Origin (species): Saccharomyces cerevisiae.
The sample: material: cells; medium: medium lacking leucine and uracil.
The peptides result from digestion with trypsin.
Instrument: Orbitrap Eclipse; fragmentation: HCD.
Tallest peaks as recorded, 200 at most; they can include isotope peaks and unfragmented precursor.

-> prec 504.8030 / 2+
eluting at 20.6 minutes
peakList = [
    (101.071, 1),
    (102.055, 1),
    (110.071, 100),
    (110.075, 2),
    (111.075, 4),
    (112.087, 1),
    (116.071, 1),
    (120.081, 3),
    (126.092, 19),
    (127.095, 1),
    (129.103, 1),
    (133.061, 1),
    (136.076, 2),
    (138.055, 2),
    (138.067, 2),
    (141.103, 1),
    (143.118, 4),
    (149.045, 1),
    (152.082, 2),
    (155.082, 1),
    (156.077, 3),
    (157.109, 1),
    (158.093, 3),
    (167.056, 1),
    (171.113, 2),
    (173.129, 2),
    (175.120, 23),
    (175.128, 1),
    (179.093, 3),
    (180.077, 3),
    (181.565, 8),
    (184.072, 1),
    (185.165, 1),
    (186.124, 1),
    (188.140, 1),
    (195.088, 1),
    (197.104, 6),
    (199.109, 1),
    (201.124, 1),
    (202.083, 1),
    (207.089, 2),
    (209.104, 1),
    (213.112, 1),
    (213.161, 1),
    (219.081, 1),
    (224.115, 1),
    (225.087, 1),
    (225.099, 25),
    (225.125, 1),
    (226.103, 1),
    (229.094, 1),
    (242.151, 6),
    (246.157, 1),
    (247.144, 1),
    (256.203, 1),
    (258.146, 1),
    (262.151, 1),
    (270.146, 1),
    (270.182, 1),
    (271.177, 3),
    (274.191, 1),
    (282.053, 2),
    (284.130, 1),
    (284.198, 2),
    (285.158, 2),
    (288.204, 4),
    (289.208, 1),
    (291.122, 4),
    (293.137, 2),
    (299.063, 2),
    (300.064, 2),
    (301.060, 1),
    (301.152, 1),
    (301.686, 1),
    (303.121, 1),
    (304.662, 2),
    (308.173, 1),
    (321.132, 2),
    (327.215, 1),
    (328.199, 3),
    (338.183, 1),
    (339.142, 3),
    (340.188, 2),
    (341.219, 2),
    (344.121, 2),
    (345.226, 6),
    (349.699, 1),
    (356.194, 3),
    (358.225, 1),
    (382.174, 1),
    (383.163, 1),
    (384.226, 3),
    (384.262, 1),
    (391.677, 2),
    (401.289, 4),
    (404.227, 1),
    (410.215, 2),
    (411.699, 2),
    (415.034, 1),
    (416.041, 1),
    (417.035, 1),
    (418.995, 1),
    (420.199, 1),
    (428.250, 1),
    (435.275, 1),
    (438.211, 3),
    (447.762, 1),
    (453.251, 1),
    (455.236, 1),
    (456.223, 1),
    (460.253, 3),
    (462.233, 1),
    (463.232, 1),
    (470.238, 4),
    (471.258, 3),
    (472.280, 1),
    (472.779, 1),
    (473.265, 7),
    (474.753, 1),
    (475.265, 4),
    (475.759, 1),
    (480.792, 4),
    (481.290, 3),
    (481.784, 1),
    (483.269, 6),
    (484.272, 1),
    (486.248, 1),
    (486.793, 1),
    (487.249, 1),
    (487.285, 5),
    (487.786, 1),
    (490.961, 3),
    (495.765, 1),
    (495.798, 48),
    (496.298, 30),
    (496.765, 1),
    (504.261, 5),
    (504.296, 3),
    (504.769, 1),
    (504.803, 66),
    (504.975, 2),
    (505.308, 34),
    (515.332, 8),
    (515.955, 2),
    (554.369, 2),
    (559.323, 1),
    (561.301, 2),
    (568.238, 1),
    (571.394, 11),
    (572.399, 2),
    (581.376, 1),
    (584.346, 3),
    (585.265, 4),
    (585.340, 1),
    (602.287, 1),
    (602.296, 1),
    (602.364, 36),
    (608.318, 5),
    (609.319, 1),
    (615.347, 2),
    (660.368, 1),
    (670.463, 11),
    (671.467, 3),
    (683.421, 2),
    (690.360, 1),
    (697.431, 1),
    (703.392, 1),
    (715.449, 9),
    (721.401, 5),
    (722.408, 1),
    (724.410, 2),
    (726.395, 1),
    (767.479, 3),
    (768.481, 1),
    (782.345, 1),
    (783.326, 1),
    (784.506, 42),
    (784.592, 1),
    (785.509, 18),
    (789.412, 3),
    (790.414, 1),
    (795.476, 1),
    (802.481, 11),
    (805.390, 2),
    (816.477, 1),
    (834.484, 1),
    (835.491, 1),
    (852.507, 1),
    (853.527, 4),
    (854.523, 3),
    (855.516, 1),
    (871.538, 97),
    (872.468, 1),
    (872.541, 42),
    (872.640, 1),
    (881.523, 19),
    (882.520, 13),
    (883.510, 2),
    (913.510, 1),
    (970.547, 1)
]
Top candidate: HSNVK(+42.01)IIR
Certainty: confident
Modifications: acetylation on K5
Theoretical neutral mass: 1007.5876 Da
Precursor error: +3.8 ppm
Matched intensity: 67%
Cleavages seen: 7 of 7
Precursor neutral mass: 1007.591 Da
Residues the ladder does not order: none
Annotated peaks: [(175.12, "y1"), (288.20, "y2"), (401.29, "y3"), (571.39, "y4"), (670.46, "y5"), (784.51, "y6"), (871.54, "y7"), (225.10, "b2"), (339.14, "b3"), (438.21, "b4"), (608.32, "b5"), (304.66, "b5²⁺"), (721.40, "b6"), (834.48, "b7"), (157.11, "y1-H2O"), (158.09, "y1-NH3"), (271.18, "y2-NH3"), (384.26, "y3-NH3"), (554.37, "y4-NH3"), (767.48, "y6-NH3"), (853.53, "y7-H2O"), (207.09, "b2-H2O"), (321.13, "b3-H2O"), (420.20, "b4-H2O"), (703.39, "b6-H2O"), (816.48, "b7-H2O"), (197.10, "a2"), (410.22, "a4"), (495.80, "p-H2O²⁺"), (504.80, "p²⁺"), (184.07, "int. SN-H2O"), (202.08, "int. SN"), (256.20, "int. K(+42.01)I-CO"), (270.18, "int. VK(+42.01)"), (284.20, "int. K(+42.01)I"), (301.15, "int. SNV"), (384.23, "int. NVK(+42.01)"), (471.26, "int. SNVK(+42.01)"), (110.07, "immonium H"), (112.09, "immonium R-NH3"), (126.09, "immonium K(ac)-NH3"), (143.12, "immonium K(ac)"), (111.08, "immonium H iso1"), (127.10, "immonium K(ac)-NH3 iso1"), (226.10, "b2 iso1"), (289.21, "y2 iso1"), (496.30, "p-H2O²⁺ iso1"), (505.31, "p²⁺ iso1"), (572.40, "y4 iso1"), (609.32, "b5 iso1"), (671.47, "y5 iso1"), (722.41, "b6 iso1"), (768.48, "y6-NH3 iso1"), (785.51, "y6 iso1"), (835.49, "b7 iso1"), (854.52, "y7-H2O iso1"), (872.54, "y7 iso1")]